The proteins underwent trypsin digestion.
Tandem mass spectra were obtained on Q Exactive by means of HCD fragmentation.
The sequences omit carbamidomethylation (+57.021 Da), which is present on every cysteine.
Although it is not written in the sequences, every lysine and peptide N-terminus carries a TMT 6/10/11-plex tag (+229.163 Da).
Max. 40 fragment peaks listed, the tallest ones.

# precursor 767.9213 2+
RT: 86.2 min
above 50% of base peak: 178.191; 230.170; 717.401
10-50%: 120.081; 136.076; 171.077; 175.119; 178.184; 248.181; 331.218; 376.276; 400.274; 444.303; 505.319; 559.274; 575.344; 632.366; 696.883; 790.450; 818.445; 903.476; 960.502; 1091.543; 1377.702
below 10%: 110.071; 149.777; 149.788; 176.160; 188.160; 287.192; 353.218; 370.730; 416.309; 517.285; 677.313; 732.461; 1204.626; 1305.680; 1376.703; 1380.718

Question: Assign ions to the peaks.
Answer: y1 +K (376.276), y2 +E (505.319), y4 +PD (717.401), y5 +W (903.476), y6 +G (960.502), y7 +M (1091.543), y8 +I (1204.626), b1 +T (331.218), b2 +I (444.303), b3 +M (575.344), b4 +G (632.366), b5 +W (818.445), a2 (416.309), a5 (790.450), cleaved tag (230.170)

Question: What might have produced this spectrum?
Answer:
1. TIMGWPDEK (confidence 0.99)

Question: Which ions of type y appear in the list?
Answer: y1, y2, y4, y5, y6, y7 and y8.

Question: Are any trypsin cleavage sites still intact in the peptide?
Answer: Zero missed sites.

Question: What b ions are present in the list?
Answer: b1, b2, b3, b4 and b5.